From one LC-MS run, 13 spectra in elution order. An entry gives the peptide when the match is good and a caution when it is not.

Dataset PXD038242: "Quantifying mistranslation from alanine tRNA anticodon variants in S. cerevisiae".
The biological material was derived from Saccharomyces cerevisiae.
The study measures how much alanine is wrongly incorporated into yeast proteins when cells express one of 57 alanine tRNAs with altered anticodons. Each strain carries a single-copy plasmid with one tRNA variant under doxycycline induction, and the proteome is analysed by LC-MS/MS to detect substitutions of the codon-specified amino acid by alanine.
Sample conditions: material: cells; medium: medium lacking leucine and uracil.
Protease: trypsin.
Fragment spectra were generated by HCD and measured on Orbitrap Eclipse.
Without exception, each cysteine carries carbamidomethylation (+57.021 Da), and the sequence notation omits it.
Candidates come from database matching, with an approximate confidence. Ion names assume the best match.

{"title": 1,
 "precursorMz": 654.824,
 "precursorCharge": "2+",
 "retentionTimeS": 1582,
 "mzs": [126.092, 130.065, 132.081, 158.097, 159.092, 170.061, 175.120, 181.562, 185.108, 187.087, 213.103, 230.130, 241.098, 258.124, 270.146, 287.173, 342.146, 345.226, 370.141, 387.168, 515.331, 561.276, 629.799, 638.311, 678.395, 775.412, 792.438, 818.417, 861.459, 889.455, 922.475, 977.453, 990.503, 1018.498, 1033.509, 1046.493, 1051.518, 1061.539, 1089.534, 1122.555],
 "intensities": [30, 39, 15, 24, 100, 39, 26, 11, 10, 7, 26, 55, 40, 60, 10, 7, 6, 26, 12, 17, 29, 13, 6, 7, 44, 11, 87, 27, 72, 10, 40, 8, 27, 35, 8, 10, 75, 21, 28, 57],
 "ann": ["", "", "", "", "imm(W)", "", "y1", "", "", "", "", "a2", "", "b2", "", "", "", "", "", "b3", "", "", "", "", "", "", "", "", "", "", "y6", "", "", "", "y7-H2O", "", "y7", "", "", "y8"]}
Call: WAENNYKK[+100.0160]R
Match confidence: 0.45
Next best: WAENNYK[+100.0160]KR (prob. 0.40)

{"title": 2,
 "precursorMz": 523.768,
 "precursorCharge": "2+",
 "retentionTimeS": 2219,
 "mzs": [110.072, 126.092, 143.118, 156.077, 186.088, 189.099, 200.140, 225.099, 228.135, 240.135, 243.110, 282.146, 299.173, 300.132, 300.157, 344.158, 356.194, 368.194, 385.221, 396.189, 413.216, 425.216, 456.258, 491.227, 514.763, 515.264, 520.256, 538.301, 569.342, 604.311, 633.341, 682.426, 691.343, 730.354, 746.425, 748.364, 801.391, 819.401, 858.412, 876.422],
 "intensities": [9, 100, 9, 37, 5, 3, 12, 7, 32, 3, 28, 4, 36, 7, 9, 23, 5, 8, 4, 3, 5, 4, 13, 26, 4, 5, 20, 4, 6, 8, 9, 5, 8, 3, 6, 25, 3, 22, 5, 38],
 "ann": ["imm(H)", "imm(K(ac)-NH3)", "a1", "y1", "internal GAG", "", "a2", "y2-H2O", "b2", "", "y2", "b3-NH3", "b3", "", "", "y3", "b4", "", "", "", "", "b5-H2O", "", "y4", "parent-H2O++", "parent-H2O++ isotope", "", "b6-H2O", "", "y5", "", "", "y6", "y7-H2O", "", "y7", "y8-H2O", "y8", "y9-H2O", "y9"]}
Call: K[+42.0106]GAGSIFTSH
Match confidence: 0.98

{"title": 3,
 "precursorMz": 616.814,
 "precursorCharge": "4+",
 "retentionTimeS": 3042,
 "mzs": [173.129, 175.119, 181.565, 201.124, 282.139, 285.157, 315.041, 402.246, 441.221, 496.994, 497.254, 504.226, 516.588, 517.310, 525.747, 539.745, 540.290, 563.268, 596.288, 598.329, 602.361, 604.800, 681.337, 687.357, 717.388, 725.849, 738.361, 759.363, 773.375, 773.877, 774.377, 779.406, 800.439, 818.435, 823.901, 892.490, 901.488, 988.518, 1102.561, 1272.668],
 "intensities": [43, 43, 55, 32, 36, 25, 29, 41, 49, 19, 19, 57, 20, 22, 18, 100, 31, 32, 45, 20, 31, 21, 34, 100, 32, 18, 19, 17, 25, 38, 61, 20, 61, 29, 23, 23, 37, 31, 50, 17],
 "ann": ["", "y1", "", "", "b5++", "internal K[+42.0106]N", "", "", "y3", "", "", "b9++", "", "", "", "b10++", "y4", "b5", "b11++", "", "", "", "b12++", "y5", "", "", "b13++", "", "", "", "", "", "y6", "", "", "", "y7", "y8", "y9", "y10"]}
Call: HRGPDWSGNAIK[+42.0106]NSTIFVHER selected as M+1
Match confidence: 0.99

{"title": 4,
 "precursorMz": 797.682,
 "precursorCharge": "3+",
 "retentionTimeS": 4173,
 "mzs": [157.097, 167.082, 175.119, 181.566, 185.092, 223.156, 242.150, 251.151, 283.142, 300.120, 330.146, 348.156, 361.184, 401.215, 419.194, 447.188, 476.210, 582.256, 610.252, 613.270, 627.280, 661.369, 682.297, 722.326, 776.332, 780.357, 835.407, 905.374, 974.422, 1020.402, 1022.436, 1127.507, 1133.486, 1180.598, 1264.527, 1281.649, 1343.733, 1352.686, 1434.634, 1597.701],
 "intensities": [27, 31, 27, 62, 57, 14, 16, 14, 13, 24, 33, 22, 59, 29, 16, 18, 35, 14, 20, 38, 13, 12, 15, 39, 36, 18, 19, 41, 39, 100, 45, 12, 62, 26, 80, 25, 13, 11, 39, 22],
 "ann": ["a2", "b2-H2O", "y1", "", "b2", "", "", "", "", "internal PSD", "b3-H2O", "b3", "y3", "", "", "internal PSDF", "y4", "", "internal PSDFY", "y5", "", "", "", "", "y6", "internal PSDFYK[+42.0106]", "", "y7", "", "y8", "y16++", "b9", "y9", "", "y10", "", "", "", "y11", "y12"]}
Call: PSYPSDFYK[+42.0106]MIDEYHDGER
Match confidence: 0.99

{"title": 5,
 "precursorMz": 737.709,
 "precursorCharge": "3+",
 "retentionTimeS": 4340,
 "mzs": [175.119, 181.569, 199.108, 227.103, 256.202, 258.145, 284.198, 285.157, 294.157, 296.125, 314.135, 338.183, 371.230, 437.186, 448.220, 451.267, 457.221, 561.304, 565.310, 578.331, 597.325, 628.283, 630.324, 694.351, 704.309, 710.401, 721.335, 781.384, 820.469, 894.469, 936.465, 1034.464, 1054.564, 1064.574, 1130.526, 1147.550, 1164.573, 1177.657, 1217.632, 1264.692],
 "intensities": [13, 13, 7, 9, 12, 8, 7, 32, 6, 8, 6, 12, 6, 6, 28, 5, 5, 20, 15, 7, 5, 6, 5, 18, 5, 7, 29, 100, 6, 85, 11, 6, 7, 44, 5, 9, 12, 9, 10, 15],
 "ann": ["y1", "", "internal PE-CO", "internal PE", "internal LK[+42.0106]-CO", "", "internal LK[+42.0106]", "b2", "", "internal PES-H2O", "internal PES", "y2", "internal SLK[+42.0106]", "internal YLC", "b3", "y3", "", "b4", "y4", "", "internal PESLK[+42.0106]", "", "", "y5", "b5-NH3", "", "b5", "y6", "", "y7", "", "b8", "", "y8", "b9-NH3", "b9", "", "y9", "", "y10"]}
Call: NK[+42.0106]YLCPESLK[+42.0106]ISENLYR
Match confidence: 0.85

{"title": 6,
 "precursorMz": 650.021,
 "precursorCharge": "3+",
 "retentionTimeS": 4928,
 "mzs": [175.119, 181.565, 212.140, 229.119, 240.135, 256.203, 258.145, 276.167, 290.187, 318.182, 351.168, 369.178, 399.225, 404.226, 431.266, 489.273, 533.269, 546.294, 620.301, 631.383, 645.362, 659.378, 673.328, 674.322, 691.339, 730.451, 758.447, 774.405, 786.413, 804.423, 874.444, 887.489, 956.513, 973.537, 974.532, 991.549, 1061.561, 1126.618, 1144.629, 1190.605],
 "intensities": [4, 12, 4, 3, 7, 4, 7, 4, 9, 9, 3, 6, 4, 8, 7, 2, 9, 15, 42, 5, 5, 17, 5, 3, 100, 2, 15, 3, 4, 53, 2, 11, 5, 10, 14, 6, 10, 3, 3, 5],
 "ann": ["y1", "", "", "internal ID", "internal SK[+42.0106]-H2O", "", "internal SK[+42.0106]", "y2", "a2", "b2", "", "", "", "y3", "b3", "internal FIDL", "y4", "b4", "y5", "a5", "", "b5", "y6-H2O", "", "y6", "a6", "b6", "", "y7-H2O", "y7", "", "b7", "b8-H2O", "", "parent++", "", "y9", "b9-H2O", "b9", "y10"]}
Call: K[+42.0106]FIDLVESK[+42.0106]IASEQTR
Match confidence: 0.85

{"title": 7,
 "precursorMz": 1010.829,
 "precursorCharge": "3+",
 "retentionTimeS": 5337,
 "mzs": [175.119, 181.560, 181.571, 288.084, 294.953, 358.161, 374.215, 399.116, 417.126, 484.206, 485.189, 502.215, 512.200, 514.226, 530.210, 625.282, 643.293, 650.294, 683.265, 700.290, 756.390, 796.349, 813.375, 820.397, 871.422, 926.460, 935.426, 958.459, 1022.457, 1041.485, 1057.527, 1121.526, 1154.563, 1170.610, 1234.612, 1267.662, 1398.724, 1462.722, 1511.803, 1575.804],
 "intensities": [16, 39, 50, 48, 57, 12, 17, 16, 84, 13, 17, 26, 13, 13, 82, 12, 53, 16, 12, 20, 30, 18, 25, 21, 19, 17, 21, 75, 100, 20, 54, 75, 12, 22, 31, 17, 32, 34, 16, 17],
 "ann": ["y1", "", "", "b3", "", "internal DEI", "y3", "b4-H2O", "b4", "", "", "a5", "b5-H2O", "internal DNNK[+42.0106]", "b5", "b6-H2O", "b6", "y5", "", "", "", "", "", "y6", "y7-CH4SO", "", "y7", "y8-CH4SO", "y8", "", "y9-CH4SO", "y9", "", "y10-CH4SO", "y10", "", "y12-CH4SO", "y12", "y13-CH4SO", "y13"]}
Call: DGDEIIIDADNNK[+42.0106]IDLLVSDK[+42.0106]EM[+15.9949]AQR
Match confidence: 0.90

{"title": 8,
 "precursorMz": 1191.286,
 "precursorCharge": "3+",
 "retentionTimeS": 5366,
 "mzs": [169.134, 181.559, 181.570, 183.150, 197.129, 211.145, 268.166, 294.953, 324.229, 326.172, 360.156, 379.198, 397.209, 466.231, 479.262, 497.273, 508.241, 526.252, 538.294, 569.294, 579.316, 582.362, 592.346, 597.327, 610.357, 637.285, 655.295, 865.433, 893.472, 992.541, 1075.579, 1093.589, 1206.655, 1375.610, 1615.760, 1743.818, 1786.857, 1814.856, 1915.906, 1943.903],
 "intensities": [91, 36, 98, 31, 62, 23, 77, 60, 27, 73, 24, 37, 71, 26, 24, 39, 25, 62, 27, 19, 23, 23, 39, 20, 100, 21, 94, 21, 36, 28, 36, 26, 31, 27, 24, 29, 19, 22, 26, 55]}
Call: not identified

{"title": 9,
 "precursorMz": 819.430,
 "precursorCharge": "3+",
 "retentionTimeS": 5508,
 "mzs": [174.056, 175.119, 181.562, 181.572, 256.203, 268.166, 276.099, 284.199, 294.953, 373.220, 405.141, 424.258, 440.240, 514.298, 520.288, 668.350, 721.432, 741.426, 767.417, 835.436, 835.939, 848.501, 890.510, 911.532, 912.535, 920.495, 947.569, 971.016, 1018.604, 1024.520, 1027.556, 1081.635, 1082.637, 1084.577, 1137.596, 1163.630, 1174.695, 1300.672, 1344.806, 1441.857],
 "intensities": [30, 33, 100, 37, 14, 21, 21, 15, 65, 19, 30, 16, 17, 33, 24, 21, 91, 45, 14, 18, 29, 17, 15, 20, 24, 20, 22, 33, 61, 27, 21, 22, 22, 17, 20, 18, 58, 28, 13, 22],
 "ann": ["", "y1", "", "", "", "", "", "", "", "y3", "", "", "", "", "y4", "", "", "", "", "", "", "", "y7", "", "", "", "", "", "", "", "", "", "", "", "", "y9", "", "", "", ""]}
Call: AAFGLAEAGYK[+42.0106]TACISK[+42.0106]LFPTR
Match confidence: 0.25

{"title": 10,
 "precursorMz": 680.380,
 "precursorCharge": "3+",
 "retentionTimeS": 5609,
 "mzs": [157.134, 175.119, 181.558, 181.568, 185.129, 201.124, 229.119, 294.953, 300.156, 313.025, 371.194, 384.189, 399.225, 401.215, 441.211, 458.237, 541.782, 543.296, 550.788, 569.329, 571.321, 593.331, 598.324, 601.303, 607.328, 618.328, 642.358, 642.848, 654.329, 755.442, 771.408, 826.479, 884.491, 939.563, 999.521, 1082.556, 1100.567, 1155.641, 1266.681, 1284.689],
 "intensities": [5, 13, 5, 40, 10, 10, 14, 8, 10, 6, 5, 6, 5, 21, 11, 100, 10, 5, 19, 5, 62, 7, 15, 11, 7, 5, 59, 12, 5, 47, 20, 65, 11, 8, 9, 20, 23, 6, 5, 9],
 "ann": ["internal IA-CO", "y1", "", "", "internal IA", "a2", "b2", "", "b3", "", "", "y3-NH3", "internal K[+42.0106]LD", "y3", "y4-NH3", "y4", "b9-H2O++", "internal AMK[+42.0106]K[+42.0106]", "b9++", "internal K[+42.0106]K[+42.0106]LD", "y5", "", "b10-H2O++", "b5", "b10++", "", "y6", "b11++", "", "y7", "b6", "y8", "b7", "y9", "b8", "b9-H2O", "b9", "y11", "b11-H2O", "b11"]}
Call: VEAMK[+42.0106]K[+42.0106]LDTIALALGPER
Match confidence: 0.70

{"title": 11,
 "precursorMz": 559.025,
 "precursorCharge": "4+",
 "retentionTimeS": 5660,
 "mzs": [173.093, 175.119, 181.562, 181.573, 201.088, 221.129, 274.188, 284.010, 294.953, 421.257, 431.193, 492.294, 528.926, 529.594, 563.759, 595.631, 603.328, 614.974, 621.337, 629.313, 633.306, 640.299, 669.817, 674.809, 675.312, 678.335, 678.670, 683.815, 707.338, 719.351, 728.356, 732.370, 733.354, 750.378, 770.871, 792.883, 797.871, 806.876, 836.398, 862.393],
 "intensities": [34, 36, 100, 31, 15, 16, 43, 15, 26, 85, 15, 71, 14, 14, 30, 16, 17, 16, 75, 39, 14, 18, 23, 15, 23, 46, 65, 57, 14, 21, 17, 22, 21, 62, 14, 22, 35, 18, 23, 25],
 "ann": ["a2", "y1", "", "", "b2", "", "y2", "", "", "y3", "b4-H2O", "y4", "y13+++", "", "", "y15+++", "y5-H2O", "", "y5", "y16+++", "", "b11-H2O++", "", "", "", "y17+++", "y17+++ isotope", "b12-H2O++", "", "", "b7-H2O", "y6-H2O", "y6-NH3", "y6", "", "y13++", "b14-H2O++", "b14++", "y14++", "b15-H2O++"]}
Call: EAFTLSPELT[+79.9663]KSVEEAFVR
Match confidence: 0.35
Next best: EAFTLSPELTKS[+79.9663]VEEAFVR (prob. 0.30); EAFTLS[+79.9663]PELTKSVEEAFVR (prob. 0.30)

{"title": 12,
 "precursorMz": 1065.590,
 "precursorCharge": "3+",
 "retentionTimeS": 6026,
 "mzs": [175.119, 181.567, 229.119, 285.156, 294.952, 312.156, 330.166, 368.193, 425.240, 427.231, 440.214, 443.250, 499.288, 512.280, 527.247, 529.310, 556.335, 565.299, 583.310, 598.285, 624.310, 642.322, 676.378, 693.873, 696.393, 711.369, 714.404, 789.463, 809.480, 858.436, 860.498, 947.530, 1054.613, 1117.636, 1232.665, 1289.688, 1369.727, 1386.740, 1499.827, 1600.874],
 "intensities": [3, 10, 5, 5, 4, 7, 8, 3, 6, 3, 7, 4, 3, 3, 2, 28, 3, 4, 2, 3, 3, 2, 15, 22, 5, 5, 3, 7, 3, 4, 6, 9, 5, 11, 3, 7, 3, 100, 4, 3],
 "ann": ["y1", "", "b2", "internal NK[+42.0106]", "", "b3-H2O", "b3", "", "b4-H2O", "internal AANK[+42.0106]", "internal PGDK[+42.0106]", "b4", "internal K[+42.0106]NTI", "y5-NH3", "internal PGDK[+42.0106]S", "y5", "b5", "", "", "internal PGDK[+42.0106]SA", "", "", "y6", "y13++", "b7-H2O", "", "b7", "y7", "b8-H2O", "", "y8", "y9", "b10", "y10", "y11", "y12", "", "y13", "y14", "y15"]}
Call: VETILSALNIAANK[+42.0106]NTIPGDK[+42.0106]SALFPSGLR
Match confidence: 0.90

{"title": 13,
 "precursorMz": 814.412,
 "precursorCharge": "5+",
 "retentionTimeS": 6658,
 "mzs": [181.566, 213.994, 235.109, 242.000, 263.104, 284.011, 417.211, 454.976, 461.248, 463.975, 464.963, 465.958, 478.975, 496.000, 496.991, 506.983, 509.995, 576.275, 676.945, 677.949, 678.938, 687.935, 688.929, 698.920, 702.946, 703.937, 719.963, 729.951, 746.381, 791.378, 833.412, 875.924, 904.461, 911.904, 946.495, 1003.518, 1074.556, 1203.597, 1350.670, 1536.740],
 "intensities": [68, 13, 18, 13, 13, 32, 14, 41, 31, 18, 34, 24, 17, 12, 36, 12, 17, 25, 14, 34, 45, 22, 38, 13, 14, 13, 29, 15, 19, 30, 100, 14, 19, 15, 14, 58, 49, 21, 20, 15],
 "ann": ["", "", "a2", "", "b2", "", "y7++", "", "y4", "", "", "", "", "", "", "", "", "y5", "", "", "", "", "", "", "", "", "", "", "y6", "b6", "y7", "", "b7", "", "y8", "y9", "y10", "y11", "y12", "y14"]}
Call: DFIK[+42.0106]NMITGTSQADCAILIIAGGVGEFEAGISK[+42.0106]DGQTR
Match confidence: 0.40